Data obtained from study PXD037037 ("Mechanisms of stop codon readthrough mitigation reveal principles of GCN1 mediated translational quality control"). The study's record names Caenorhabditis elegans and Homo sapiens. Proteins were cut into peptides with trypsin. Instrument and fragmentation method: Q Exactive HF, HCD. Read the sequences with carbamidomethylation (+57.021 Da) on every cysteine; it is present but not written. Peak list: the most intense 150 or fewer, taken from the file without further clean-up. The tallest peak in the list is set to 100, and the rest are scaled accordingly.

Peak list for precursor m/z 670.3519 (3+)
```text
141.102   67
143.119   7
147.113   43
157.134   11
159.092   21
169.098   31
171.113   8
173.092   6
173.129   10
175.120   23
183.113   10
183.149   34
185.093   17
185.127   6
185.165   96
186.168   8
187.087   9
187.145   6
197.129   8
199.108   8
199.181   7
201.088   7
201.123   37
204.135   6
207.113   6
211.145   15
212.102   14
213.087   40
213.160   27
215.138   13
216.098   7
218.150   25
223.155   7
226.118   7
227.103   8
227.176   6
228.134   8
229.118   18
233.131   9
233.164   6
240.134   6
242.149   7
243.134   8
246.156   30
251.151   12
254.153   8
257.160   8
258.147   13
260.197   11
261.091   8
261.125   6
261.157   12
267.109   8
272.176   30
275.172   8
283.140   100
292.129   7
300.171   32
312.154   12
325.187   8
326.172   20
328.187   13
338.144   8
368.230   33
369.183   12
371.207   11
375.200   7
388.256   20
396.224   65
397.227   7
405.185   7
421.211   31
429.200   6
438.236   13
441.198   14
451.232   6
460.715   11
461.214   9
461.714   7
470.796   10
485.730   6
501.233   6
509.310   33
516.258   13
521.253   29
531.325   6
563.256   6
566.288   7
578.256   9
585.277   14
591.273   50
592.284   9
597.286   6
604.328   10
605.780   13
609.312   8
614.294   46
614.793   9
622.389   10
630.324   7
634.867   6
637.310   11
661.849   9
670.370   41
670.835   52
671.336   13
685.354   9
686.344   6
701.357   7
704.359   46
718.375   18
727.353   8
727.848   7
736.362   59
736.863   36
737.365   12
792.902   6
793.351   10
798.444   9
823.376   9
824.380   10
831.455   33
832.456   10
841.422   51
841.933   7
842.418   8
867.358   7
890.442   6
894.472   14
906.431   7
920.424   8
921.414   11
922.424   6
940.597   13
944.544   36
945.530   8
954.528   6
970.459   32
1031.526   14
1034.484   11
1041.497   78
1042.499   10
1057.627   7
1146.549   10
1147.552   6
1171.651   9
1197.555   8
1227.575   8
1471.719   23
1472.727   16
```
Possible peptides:
* VIDPLPDIDHSQIQYQK	near certain
Theoretical neutral mass: 2008.0266 Da; Error: +3.6 ppm; Share of listed intensity explained: 23%; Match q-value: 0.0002; Protein match: RNA helicase (C46F11.4, Q93382); Location: 208-224; Organism: Caenorhabditis elegans; Order not fixed by the main ion series: V1-I2, P6-D7, S11-I13
Fragment matches: 147.113 = y1 | 275.172 = y2 | 438.236 = y3 | 566.288 = y4 | 894.472 = y7 | 1031.526 = y8 | 1146.549 = y9 | 630.324 = y10++ | 1471.719 = y12 | 736.362 = y12++ | 792.902 = y13++ | 841.422 = y14++ | 213.160 = b2 | 328.187 = b3 | 257.160 = y2-H2O | 258.147 = y2-NH3 | 421.211 = y3-NH3 | 727.353 = y12-H2O++ | 890.442 = y15-NH3++ | 185.165 = a2 | 326.172 = int(IDP) | 441.198 = int(PDID) | 578.256 = int(PDIDH) | 186.168 = a2 isotope | 736.863 = y12++ isotope | 737.365 = y12++ 2nd isotope | 1147.552 = y9 isotope | 1472.727 = y12 isotope